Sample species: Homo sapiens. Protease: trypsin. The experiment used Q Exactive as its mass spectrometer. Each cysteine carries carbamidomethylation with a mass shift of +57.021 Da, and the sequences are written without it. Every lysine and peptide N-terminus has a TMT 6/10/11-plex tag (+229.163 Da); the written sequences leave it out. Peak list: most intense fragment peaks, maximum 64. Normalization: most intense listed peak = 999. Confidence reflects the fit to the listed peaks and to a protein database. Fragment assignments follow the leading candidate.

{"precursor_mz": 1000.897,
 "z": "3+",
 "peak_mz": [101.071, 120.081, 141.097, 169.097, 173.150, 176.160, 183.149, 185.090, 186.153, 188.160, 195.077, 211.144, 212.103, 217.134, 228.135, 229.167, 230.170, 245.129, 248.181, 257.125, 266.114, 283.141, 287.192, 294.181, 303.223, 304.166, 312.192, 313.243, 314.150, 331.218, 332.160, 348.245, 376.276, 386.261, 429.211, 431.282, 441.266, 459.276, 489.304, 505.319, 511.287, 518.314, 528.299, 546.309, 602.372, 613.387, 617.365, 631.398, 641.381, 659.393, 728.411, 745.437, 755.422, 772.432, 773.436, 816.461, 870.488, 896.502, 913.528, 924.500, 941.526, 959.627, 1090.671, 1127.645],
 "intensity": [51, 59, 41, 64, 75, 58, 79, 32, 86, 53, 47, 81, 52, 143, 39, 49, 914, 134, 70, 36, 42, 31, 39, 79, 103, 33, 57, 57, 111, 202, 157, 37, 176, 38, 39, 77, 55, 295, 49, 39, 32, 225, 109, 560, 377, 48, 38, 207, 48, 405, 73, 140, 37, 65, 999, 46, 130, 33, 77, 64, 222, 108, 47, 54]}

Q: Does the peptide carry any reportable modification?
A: No modification to report.

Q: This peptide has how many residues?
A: Residue count: 21.

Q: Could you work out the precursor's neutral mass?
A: 2999.669 Da [(m/z − 1.00728) × 3].

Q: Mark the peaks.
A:
* 376.28 = y1
* 505.32 = y2
* 602.37 = y3
* 959.63 = y4
* 1090.67 = y5
* 331.22 = b1
* 459.28 = b2
* 546.31 = b3
* 659.39 = b4
* 773.44 = b5
* 870.49 = b6
* 941.53 = b7
* 441.27 = b2-H2O
* 528.30 = b3-H2O
* 641.38 = b4-H2O
* 755.42 = b5-H2O
* 924.50 = b7-NH3
* 303.22 = a1
* 431.28 = a2
* 518.31 = a3
* 631.40 = a4
* 745.44 = a5
* 913.53 = a7
* 169.10 = int PA
* 183.15 = int PL-CO
* 211.14 = int PL
* 212.10 = int NP
* 217.13 = int PF-CO
* 228.14 = int LN
* 245.13 = int PF
* 257.13 = int QQ
* 283.14 = int NPA
* 294.18 = int PLT-H2O
* 312.19 = int PLT
* 314.15 = int PFS-H2O
* 332.16 = int PFS
* 429.21 = int PFSP
* 489.30 = int MK
* 511.29 = int PLTAQ
* 617.37 = int QMK
* 101.07 = immonium Q
* 120.08 = immonium F
* 230.17 = whole tag

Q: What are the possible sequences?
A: TQSLNPAPFSPLTAQQMKPEK
Estimated probability: 99%
Runners-up: none in contention